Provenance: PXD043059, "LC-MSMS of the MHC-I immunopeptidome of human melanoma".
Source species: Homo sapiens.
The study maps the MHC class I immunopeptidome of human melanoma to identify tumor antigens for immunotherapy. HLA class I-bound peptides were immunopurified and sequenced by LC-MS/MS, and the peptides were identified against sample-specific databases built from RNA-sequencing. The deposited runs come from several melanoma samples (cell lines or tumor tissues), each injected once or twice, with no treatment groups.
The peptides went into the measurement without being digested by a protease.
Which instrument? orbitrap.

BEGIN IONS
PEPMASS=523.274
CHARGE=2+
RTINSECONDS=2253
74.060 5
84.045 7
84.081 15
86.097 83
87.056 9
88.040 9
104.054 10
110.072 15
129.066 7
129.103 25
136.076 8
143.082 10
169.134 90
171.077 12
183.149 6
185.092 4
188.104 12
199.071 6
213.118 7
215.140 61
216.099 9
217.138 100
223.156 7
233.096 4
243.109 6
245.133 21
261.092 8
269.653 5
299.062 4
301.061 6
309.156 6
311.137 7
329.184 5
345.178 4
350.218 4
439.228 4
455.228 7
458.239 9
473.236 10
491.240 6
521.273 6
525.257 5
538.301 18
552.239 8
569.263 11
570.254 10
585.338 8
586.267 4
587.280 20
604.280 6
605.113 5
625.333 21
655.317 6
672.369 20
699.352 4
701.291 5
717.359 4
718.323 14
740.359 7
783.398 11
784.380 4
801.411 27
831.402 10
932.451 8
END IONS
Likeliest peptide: IMESKQNPV - 99%
Calculated monoisotopic mass: 1044.5274 Da
Explained intensity: 52%
Organism: Homo sapiens
Precursor neutral mass: 1044.533 Da
Matched peaks:
84.045: imm. E-H2O
84.081: imm. K-NH3
86.097: imm. L/I
87.056: imm. N
104.054: imm. M
215.140: y2
217.138: a2
233.096: int. ME-CO
243.109: int. QN
245.133: b2
261.092: int. ME
329.184: y3
345.178: int. ESK
439.228: y4-H2O
458.239: int. SKQN
473.236: int. ESKQ
585.338: y5
672.369: y6
699.352: b6-H2O
717.359: b6
783.398: y7-H2O
784.380: y7-NH3
801.411: y7
831.402: b7
932.451: y8